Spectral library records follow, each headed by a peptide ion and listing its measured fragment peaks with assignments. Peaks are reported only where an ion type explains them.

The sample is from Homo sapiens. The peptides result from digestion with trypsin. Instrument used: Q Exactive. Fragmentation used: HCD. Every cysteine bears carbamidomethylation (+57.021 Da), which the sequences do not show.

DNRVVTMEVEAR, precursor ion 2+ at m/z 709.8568
175.119 15 y1
246.156 39 y2
652.341 100 y11^2
701.348 14 precursor-NH3^2
835.394 9 y7
934.463 12 y8
945.440 9 b8
1033.529 9 y9
1173.561 17 b10
Confidence: firm

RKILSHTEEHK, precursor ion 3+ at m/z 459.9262
110.071 100 H immonium
129.102 79 y1-H2O
130.086 38 y1-NH3
147.112 37 y1
266.161 17 y2-H2O
267.108 11 int(EH)
284.172 19 y2
359.229 9 b6-H2O^2
368.235 39 b6^2
381.680 10 y6-H2O^2
390.684 10 y6^2
409.753 10 b7-H2O^2
418.758 9 b7^2
453.920 71 precursor-H2O^3
474.273 14 b8-H2O^2
483.280 16 b8^2
483.375 8 a4
497.197 12 int(HTEE)
511.370 11 b4
538.796 15 b9-H2O^2
542.256 9 y4
547.800 22 b9^2
580.393 10 b5-H2O
598.401 15 b5
602.331 17 y10-H2O^2
607.325 10 b10-H2O^2
616.330 20 b10^2
625.291 8 y5-H2O
643.302 35 y5
735.462 11 b6
965.551 8 b8
1094.595 22 b9
Confidence: firm